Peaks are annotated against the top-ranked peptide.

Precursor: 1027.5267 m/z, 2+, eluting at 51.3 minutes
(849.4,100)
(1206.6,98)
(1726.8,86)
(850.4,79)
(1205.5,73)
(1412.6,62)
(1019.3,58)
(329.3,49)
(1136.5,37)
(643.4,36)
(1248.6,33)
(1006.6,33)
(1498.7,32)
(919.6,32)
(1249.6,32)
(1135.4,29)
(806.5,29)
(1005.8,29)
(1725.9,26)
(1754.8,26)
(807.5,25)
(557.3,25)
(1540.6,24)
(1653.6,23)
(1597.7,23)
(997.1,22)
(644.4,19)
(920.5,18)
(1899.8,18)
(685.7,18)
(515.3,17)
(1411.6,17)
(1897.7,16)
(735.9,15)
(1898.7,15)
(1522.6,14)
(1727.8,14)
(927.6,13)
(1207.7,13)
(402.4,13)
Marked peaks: 329.3 -> y3, 557.3 -> y5, 849.4 -> y7, 1135.4 -> y10, 1248.6 -> y11, 1411.6 -> y12, 402.4 -> b2, 515.3 -> b3, 643.4 -> b4, 806.5 -> b5, 919.6 -> b6, 1205.5 -> b9, 1725.9 -> b13, 644.4 -> b4 isotope, 920.5 -> b6 isotope, 1249.6 -> y11 isotope
Potential peptides: {"[+229.1629]-ATLQYLNGDYEVEPGR": "firm"}
Mods: a TMT 6/10/11-plex tag on the N-terminus
Molecular formula: C88[13C]4H141N22[15N]O30
Precursor mass error: +3.4 ppm
Explained intensity: 41%
Bond coverage: 8 of 15
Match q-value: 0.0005
From protein: Adenylate cyclase type 6 (Adcy6, Q01341)
Position in protein: 516-531
Precursor neutral mass: 2053.039 Da
Order taken from the database: A1-T2, N7-D9, Y10-E11, V12-E13, P14-R16

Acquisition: The sample under study is from Mus musculus. Cleaved with trypsin. MS2 spectra: CID, acquired on LTQ Orbitrap Velos. MS2 resolution: low (0.5 m/z tolerance).